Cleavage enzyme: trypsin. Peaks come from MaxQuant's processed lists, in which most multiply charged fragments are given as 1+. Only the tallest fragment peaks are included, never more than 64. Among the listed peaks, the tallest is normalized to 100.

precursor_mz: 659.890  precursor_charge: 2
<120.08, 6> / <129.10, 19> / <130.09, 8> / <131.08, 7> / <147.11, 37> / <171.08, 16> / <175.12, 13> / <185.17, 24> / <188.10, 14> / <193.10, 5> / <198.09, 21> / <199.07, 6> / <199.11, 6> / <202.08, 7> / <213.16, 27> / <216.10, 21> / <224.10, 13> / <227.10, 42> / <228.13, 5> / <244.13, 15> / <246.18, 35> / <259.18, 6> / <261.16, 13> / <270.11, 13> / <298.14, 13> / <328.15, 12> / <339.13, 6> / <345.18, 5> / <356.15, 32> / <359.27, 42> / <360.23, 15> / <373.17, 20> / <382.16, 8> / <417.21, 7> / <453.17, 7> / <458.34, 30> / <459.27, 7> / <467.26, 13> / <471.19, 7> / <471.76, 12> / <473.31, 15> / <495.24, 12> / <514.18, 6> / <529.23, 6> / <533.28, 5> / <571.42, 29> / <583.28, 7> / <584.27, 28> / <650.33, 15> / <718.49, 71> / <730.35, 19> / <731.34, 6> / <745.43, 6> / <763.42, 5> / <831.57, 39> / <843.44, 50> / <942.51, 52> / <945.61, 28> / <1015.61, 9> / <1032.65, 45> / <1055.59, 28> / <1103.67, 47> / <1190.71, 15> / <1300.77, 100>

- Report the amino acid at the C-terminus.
  K, lysine.

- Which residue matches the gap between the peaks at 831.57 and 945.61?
  The residue mass of asparagine (N) is 114.04, which matches the gap of 114.04.

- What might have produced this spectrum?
    QSASNLFLVLVK - 0.99

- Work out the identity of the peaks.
  y6 718.49
b9-H2O 942.51
b8-H2O 843.44
y9 1032.65
y3 359.27
y7 831.57
y1 147.11
y2 246.18
y4 458.34
y5 571.42
b10-H2O 1055.59
y8 945.61
b6-NH3 584.27
internal LV 213.16
internal LV-CO 185.17
b2 216.10
b2-H2O 198.09
b7-H2O 730.35
y1-H2O 129.10
internal FLV 360.23
y11 1190.71
y8^2+ 473.31
a2 188.10
b3-NH3 270.11
internal LF 261.16
y9-NH3 1015.61
y1-NH3 130.09
internal SN 202.08
b5-NH3 471.19
b6-H2O 583.28
b2-NH3 199.07
immonium F 120.08
b7-NH3 731.34
internal NL 228.13

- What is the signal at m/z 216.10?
  m/z 216.10: b2, the first 2 residues (QS), charge 1+.

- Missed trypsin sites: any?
  Missed cleavages: none.

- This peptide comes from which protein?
  HEAT repeat-containing protein 6 (LOC113499079, A0A7E5W3L4, Trichoplusia ni), residues 374 to 385.